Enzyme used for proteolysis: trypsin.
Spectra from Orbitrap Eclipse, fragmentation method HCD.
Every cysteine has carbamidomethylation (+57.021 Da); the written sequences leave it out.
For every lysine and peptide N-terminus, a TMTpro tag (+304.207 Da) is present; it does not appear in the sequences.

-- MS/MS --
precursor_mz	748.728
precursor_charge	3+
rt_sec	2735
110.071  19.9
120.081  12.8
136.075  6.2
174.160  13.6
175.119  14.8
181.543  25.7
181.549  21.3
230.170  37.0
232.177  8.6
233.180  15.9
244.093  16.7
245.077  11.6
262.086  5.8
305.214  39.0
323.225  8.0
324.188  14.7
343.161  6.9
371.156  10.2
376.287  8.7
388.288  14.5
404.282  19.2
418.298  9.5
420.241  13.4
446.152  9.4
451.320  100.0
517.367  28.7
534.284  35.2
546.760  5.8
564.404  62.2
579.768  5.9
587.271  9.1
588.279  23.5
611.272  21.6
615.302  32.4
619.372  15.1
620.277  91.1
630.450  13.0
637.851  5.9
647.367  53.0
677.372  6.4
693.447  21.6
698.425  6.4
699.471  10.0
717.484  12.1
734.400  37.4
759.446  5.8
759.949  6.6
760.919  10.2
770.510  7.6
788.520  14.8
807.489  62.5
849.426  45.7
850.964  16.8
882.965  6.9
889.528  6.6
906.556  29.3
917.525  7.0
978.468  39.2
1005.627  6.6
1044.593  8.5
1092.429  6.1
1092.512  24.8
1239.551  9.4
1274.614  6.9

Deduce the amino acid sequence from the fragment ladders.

Precursor (3+) at m/z 748.728: neutral mass 2243.162 Da.

y series | from C-terminus | start H2O + H+ (19.018):
y1 451.320: +432.302 = K(+304.21)
y2 564.404: +113.084 = L/I
y3 693.447: +129.043 = E
y4 807.489: +114.042 = N
y5 906.556: +99.067 = V
y6 1005.627: +99.071 = V
Subtracting the last y ion from MH+: 1238.54 = unidentified residues

The b-ion series, read from the N-terminus, with a start of 1.007 (one proton):
b1 420.241: +419.234 = D with the terminal +304.21
b2 534.284: +114.043 = N
b3 647.367: +113.083 = L/I
b4 734.400: +87.033 = S
b5 849.426: +115.026 = D
b6 978.468: +129.042 = E
b7 1092.512: +114.044 = N
b8 1239.551: +147.039 = M(+15.99)

Matched to DNISDENM[Oxidation]VVNELK, 2243.160 Da calc. The ladders do not distinguish L from I.

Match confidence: 0.99
Peak annotations: EN internal (244.093), DE internal (245.077), NM[Oxidation] internal (262.086), cleaved tag (305.214), VNE internal (343.161), b(1) (420.241), SDEN internal (446.152), y(1) (451.320), b(2) (534.284), y(2) (564.404), a(3) (619.372), b(3) (647.367), y(3) (693.447), b(4) (734.400), y(4) (807.489), b(5) (849.426), y(5)-17 (889.528), y(5) (906.556), b(6) (978.468), y(6) (1005.627), b(7) (1092.512), b(8) (1239.551), b(9)-64 (1274.614)